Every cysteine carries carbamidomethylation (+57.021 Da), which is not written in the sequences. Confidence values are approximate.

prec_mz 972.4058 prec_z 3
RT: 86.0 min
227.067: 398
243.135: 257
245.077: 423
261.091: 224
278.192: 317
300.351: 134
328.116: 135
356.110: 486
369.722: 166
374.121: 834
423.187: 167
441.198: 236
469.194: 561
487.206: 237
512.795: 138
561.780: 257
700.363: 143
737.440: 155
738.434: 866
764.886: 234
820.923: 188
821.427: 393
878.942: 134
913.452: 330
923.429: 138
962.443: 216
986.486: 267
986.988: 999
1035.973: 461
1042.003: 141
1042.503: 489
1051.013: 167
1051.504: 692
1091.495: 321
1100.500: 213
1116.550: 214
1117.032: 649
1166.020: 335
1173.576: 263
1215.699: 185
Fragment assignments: 278.192 y2, 738.434 y6, 369.722 y6^2, 245.077 b2, 374.121 b3, 487.206 b4, 700.363 y12-H3PO4^2, 764.886 y13-H3PO4^2, 821.427 y14-H3PO4^2, 878.942 y15-H3PO4^2, 962.443 y16-H3PO4^2, 1035.973 y17-H3PO4^2, 1100.500 y18-H3PO4^2, 1166.020 y19-H3PO4^2, 227.067 b2-H2O, 356.110 b3-H2O, 469.194 b4-H2O, 243.135 int. EL, 261.091 int. ME
Peptide candidates:
- EDELMEFS[+79.9663]DLES[+79.9663]DSEEK[+4.0251]PCAK[+4.0251]PR[+6.0201] | 80%
- EDELMEFS[+79.9663]DLESDS[+79.9663]EEK[+4.0251]PCAK[+4.0251]PR[+6.0201] | 20%
Source protein: Chromodomain-helicase-DNA-binding protein 7 (CHD7, Q9P2D1) | Position in protein: 1570-1592 | Species: Homo sapiens | Observed mass: 2914.196 Da

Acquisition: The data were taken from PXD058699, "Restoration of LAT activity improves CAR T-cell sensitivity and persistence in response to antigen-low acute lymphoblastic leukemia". Organism(s): Homo sapiens. The study asks why CD22BBz CAR T-cells respond poorly to antigen-low leukemia, using SILAC phosphoproteomics. CD22BBz CAR Jurkat cells were co-incubated for 15 minutes with NALM6 cells expressing wild-type or low CD22. Heavy and light CAR-Jurkat cells were mixed per replicate, with label-flip in two of four replicates. The sample: strain: Jurkat (CD22BBz CAR clone) co-incubated with NALM6; material: cells; time: 15 min co-incubation; extract: phosphopeptides (TiO2 and Fe-NTA enrichment); fraction: high pH fraction 11. Digested with trypsin. These are HCD spectra acquired on Q Exactive HF-X.